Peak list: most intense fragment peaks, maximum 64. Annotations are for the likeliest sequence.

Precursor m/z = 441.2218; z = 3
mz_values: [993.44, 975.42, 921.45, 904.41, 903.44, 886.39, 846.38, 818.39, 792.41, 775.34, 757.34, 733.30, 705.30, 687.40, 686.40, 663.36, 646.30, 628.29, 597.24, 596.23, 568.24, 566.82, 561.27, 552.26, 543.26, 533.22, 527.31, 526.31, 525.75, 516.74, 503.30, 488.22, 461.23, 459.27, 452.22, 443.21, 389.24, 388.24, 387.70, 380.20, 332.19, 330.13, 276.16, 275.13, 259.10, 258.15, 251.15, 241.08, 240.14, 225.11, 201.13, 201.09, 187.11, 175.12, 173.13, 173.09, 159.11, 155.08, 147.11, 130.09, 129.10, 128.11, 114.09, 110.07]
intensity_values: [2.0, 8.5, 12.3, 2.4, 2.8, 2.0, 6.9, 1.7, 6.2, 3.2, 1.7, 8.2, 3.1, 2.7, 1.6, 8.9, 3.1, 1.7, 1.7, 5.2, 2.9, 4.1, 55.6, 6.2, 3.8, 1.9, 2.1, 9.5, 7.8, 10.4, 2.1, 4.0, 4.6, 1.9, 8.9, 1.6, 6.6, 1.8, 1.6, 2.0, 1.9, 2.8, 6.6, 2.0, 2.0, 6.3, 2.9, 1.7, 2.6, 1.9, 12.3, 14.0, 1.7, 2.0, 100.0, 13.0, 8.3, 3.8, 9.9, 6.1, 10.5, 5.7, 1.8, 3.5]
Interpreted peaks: y1 = 147.11; y2 = 276.16; y3 = 389.24; y5 = 663.36; y5 2+ = 332.19; y6 = 792.41; y7 = 921.45; y7 2+ = 461.23; y8 2+ = 525.75; y9 2+ = 561.27; b2 = 201.13; y1-H2O = 129.10; y1-NH3 = 130.09; y2-H2O = 258.15; y6-H2O 2+ = 387.70; y7-H2O = 903.44; y7-H2O 2+ = 452.22; y8-H2O 2+ = 516.74; y9-H2O 2+ = 552.26; a2 = 173.13; internal AE-CO = 173.09; internal AE = 201.09; internal EE-H2O = 241.08; internal HL = 251.15; internal EE = 259.10; internal HH = 275.13; internal AEE = 330.13; internal HLE = 380.20; internal IAEE = 443.21; internal EEHH = 533.22; immonium H = 110.07
Peptide: SIAEEEHHLEK
Confidence in the match: 99%
Calculated monoisotopic mass: 1320.6310 Da | Intensity explained: 74% | Protein match: Synaptotagmin-16 (SYT16, Q17RD7) | Location: 139-149 | Measured neutral mass: 1320.644 Da | Order not fixed by the main ion series: S1-I2

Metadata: Derived from Homo sapiens. MS2 fragmentation method: HCD.